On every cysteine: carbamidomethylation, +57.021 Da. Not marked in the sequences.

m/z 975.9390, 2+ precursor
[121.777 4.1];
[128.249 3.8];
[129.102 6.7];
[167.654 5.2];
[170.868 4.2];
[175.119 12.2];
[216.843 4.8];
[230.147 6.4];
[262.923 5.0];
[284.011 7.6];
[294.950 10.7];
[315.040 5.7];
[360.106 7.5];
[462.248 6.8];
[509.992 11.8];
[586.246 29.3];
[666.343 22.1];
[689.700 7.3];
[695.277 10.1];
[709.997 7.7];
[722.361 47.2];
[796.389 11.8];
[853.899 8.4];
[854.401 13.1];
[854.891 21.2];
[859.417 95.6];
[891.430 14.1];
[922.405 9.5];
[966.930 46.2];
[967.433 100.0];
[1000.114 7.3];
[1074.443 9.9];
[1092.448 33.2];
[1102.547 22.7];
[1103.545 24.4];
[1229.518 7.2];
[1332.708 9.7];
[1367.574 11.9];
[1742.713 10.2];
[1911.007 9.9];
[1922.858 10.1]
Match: EDDMETKKDHPYTWR (secure)
Mods: none | Theoretical neutral mass: 1949.8578 Da | Explained intensity: 68% | Bonds covered: 8 of 14 | Protein's organism: Homo sapiens | Stretches of unproven order: E1-D2, M4-E5, T6-K7, K8-D9, P11-Y12, T13-W14
Peak annotations: {"y1": 175.119, "internal TK": 230.147, "b3": 360.106, "y3": 462.248, "y10(2+)": 666.343, "y5": 722.361, "y12(2+)": 796.389, "y13(2+)": 853.899, "y13(2+) isotope": 854.401, "y6": 859.417, "p-H2O(2+)": 966.930, "p-NH3(2+)": 967.433, "b9-H2O": 1074.443, "b9": 1092.448, "y8": 1102.547, "y8 isotope": 1103.545, "b10": 1229.518}

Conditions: Sample organism: Homo sapiens. For digestion, trypsin was used. Fragmentation was carried out by HCD.